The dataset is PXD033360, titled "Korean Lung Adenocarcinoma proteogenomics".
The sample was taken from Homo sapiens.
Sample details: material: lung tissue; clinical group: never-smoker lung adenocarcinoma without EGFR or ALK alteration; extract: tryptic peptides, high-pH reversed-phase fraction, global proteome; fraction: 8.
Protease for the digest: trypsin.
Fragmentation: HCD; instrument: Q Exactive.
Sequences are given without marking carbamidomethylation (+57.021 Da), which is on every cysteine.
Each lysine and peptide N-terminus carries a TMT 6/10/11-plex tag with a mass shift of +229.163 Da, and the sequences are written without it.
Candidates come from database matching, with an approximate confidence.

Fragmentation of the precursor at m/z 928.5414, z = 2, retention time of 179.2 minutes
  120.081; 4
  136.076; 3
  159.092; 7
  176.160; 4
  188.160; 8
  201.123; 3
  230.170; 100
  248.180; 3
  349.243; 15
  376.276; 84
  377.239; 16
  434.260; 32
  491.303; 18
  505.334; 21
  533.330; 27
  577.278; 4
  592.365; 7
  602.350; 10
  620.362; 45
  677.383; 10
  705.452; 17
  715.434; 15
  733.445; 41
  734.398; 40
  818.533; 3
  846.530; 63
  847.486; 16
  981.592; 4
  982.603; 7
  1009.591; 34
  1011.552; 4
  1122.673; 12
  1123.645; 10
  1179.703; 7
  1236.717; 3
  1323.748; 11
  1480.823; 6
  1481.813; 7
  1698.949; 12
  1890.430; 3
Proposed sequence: FGVSLLYIGWDK
Probability correct: 99%
Calculated mass: 1855.0650 Da
Error: +1.8 ppm
Share of listed intensity explained: 92%
Cleavages seen: 11 of 11
Termini: one end was not made by the enzyme
Assigned peaks:
120.081  immonium F
136.076  immonium Y
159.092  immonium W
201.123  internal-SL
230.170  whole tag
349.243  a1+
376.276  y1+
377.239  b1+
434.260  b2+
491.303  y2+
505.334  a3+
533.330  b3+
592.365  a4+
602.350  b4-H2O+
620.362  b4+
677.383  y3+
705.452  a5+
715.434  b5-H2O+
733.445  b5+
734.398  y4+
818.533  a6+
846.530  b6+
847.486  y5+
981.592  a7+
1009.591  b7+
1122.673  b8+
1123.645  y7+
1179.703  b9+
1236.717  y8+
1323.748  y9+